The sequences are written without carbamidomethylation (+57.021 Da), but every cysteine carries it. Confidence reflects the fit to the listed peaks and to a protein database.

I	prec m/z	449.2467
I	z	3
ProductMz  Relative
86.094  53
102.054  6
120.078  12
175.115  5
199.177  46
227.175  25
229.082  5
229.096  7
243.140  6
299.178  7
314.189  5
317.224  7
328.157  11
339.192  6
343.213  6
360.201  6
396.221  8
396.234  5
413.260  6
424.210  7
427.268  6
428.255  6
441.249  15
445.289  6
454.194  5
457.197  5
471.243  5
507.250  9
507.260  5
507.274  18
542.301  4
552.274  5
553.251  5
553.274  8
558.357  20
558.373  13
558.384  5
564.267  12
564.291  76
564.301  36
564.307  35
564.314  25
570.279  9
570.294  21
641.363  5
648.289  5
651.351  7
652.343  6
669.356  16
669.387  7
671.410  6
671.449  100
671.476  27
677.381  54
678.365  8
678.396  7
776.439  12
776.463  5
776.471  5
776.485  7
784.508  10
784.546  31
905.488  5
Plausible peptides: {"VGGNIEVLGFNAR": "almost certain"}
PTMs: none | Molecular formula: C59H96N18O18 | Theoretical neutral mass: 1344.7150 Da | Precursor mass error: +2.4 ppm | Explained intensity: 36% | Bond coverage: 7 of 12
What each peak is:
  86.094 imm(L/I)
  229.096 int(GGN)
  328.157 b(4)
  339.192 y(6)²⁺
  360.201 y(3)
  441.249 b(5)
  507.274 y(4)
  552.274 b(6)-H2O
  553.251 b(6)-NH3
  564.291 y(5)
  570.294 b(6)
  641.363 a(7)
  651.351 b(7)-H2O
  652.343 b(7)-NH3
  669.356 b(7)
  677.381 y(6)
  776.439 y(7)
  905.488 y(8)

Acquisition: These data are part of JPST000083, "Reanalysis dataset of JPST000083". Material from Homo sapiens was analysed. Deep proteome profiling of a human induced pluripotent stem cell line by single-shot LC-MS/MS on a two-meter monolithic silica C18 capillary column without prefractionation. there are no experimental groups. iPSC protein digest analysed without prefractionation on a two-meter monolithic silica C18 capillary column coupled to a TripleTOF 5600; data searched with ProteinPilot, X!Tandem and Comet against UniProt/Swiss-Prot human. Conditions of this sample: strain: 414C2 induced pluripotent stem cell line; material: cells. The digesting enzyme was trypsin. The mass spectrometer used for acquisition was TripleTOF 5600.